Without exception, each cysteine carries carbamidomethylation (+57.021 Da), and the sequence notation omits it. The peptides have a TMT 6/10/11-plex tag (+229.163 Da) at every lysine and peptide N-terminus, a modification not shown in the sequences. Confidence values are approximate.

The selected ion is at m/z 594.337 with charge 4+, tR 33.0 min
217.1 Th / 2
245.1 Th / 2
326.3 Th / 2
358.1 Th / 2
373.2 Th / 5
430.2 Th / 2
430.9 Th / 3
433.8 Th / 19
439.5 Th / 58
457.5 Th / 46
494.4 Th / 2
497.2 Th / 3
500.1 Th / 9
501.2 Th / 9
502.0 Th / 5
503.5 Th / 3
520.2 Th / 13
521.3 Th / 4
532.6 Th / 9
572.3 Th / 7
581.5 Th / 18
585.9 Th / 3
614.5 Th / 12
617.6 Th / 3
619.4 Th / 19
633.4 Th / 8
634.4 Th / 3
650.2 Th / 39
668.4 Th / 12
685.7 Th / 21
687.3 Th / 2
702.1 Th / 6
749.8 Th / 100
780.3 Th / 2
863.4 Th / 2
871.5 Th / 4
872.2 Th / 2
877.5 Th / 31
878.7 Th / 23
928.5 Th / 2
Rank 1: APPRPGPVPEAAQPFLFTPR
Probability correct: 99%
PTMs: only the fixed ones
Calculated mass: 2373.3160 Da
Explained intensity: 59%
Backbone bonds with an ion: 9 of 19
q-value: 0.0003
Peak labels: {"b13 2+": 749.8, "y7 2+": 439.5, "b11 2+": 650.2, "y7": 877.5, "b12 2+": 685.7, "y4": 520.2, "b10 2+": 614.5, "b8 2+": 501.2, "y5": 633.4, "y3": 373.2, "y4 isotope": 521.3, "b15 2+": 871.5, "y6": 780.3}

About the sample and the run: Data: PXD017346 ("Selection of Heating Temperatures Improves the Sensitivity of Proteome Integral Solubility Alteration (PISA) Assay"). The sample comes from Homo sapiens. Sample conditions: material: cell line lysate. The peptides come from proteins digested with trypsin. The measurements used Orbitrap Fusion as the mass spectrometer and CID for fragmentation. The fragment scans are low resolution (about ±0.5 m/z).